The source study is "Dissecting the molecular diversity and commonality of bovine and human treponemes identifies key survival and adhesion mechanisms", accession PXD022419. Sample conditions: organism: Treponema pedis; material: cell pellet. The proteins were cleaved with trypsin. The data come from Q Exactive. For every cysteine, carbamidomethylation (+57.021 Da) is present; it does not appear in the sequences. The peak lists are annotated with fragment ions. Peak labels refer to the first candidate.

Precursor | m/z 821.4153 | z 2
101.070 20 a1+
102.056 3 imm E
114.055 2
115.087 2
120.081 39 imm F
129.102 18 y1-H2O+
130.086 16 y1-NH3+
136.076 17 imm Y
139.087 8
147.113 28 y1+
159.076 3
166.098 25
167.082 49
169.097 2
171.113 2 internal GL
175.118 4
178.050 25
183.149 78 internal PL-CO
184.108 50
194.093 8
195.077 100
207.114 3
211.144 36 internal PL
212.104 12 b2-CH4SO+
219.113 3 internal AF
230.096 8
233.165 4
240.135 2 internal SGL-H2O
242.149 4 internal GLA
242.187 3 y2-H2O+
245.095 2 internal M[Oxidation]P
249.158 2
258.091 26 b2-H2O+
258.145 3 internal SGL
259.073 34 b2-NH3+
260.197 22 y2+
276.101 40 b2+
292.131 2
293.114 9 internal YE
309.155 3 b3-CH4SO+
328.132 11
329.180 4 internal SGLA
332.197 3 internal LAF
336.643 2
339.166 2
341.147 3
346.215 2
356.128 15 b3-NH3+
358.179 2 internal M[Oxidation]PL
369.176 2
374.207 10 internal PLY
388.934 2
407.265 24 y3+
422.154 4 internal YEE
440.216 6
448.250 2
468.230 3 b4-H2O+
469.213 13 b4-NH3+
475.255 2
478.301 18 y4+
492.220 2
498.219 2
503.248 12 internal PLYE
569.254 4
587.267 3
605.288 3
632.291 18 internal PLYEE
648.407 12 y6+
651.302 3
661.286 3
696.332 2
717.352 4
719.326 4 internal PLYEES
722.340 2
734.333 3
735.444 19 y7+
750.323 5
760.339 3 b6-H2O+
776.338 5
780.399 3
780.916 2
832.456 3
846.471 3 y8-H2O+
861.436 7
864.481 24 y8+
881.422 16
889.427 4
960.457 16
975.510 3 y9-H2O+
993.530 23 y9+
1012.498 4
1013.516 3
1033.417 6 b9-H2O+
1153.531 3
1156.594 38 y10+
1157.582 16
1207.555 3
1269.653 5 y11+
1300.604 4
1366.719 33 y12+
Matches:
* QM[Oxidation]PLYEESGLAFLK (confidence 99%)
Molecular formula: C75H116N16O23S | Backbone bonds with an ion: 11 of 13 | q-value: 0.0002 | Protein match: M18 family aminopeptidase (TPE_1815, S6A8R5) | Protein positions: 111-124 | Precursor neutral mass: 1640.816 Da | Order taken from the database: Q1-M2, G9-L10